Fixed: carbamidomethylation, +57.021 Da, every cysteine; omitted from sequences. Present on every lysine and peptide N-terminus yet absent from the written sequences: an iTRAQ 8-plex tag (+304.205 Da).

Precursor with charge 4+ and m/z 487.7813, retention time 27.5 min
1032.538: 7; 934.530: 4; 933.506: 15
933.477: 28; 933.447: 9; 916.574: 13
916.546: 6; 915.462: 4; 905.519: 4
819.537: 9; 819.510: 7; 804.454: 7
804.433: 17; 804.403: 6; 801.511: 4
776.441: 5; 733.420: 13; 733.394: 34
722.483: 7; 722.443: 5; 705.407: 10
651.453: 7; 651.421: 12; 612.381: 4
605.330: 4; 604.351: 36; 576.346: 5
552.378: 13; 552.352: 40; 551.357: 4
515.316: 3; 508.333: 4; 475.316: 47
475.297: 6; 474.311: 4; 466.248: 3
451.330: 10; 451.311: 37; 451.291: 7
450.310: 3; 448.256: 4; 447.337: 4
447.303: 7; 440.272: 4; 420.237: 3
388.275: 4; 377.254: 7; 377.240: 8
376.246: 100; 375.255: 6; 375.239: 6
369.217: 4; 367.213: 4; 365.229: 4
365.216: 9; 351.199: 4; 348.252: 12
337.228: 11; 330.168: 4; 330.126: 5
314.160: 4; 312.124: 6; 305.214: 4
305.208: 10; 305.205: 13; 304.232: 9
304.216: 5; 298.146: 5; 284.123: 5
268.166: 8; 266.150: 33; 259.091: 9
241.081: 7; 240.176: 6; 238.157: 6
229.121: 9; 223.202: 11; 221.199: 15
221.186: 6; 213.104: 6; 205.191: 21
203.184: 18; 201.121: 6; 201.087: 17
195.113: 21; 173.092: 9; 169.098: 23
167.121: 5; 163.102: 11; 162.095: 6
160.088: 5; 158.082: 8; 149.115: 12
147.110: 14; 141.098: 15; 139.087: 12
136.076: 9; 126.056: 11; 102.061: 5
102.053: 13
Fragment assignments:
ion	m/z
y(1)+ +K	451.311
y(2)+ +T	552.352
y(3)+ +V	651.421
y(4)+ +A	722.483
y(5)+ +P	819.537
y(6)+ +P	916.574
y(7)++ +V	508.333
b(1)+ +A	376.246
b(2)+ +V	475.316
b(3)+ +E	604.351
b(4)+ +E	733.394
b(5)+ +A	804.433
b(6)+ +E	933.477
b(7)+ +V	1032.538
y(5)-H2O+	801.511
b(6)-H2O+	915.462
a(1)+	348.252
a(4)+	705.407
a(5)+	776.441
int. PPA	266.150
int. PAV	268.166
int. EEA	330.126
int. VPPA	365.216
Imm-E	102.053
tag ion	305.208
Assignment: AVEEAEVPPAVTK [99%]
Mods: only the fixed ones
Molecular formula: C73[13C]14H146N20[15N]2O27
Monoisotopic mass: 1947.1138 Da
Backbone bonds with an ion: 12 of 12
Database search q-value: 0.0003
Protein: Titin (TTN, A0ABI8A553)

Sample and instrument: The sample material stems from Felis catus. The sample: time: 7 days post-infection. The proteins were cleaved with trypsin. Instrument: TripleTOF 5600.